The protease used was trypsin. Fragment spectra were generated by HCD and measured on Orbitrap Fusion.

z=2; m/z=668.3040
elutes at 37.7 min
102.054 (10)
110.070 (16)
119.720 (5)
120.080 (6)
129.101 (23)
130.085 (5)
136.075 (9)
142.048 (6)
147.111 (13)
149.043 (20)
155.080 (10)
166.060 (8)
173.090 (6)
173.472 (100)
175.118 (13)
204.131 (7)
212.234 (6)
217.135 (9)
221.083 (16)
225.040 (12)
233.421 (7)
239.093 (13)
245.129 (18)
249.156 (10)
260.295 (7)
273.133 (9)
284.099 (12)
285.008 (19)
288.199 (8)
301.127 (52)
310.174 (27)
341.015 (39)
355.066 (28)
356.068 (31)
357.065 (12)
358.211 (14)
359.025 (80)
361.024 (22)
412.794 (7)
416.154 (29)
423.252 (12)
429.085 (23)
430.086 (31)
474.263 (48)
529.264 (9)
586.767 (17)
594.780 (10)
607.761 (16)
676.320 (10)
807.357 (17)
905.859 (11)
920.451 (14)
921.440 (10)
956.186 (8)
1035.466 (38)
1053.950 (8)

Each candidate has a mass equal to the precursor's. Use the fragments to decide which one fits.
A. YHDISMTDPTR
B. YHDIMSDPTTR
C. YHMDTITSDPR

Candidate B. A count of matched b and y ions gives 7 for A, 9 for B and 4 for C.

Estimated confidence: very high, 99%
Fragment annotation:
| m/z | ion |
|---|---|
| 110.070 | imm(H) |
| 136.075 | imm(Y) |
| 175.118 | y1 |
| 273.133 | a2 |
| 301.127 | b2 |
| 416.154 | b3 |
| 474.263 | y4 |
| 586.767 | y10++ |
| 676.320 | y6 |
| 807.357 | y7 |
| 920.451 | y8 |
| 1035.466 | y9 |